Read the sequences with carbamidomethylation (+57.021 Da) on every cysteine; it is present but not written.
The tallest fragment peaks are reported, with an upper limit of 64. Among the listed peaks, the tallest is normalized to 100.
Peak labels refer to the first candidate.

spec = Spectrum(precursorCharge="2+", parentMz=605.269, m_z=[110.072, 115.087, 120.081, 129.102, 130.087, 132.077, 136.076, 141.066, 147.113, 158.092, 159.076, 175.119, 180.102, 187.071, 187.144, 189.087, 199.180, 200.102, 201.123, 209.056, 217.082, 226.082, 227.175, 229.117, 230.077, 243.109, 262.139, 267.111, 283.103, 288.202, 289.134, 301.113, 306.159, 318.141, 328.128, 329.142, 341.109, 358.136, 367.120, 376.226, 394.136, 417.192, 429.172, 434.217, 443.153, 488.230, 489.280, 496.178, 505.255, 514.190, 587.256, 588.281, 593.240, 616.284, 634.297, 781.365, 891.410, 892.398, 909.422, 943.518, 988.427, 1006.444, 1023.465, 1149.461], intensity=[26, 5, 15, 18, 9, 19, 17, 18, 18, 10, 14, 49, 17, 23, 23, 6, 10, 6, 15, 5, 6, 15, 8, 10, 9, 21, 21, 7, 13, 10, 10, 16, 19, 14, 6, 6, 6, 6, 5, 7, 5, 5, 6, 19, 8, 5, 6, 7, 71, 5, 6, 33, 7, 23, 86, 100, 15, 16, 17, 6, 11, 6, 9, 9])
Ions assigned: {"y6": 781.365, "y5": 634.297, "y4": 505.255, "y1": 175.119, "y5-H2O": 616.284, "b2": 187.071, "NQ internal": 243.109, "y2": 306.159, "y3": 434.217, "y7": 909.422, "y7-NH3": 892.398, "b3": 301.113, "Imm-F": 120.081, "y7-H2O": 891.410, "a2": 159.076, "b3-H2O": 283.103, "y1-NH3": 158.092, "y2-NH3": 289.134, "DN internal": 230.077, "y8": 1023.465, "b4": 429.172, "EAQ internal": 329.142, "AQ internal": 200.102, "DNQ internal": 358.136, "y8-NH3": 1006.444, "y3-NH3": 417.192, "y4-NH3": 488.230}
ID: ADNQFEAQMR (0.99)
Elemental formula: C49H76N16O18S; Calculated mass: 1208.5244 Da; Explained intensity: 58%; Source protein: Conserved oligomeric Golgi complex subunit 8 (LOC118268922, A0A2H1X0R0); Position in protein: 386-395; Protein's organism: Spodoptera frugiperda; Order not fixed by the main ion series: A1-D2

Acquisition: The study's record names Spodoptera frugiperda and Trichoplusia ni. Sample details: strain: Sf21; material: cells; extract: tryptic peptides, high pH reversed-phase prefractionated; method: MaxQuant Andromeda peak list, HCD FTMS. Proteins were digested with trypsin. These are deconvoluted peaks, so an ion of higher charge, the precursor included, can appear at its 1+ m/z.